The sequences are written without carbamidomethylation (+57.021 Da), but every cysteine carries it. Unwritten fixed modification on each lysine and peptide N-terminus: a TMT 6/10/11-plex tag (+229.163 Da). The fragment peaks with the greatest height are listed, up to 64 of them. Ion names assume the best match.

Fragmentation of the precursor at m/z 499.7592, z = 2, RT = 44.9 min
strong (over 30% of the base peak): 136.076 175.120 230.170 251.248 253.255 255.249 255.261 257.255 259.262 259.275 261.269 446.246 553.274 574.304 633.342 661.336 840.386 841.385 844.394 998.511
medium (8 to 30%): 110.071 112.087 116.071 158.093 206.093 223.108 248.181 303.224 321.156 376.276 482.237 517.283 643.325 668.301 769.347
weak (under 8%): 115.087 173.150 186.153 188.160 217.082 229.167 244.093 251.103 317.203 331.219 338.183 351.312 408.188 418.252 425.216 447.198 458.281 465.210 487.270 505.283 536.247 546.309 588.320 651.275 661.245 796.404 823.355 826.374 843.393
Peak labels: no ion series assigned
Possible sequences: unassigned
Observed mass: 997.504 Da

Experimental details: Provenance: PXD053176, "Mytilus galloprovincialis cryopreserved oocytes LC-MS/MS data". Derived from Mytilus galloprovincialis. Proteolytic enzyme: trypsin. Data acquired on LTQ Orbitrap Elite.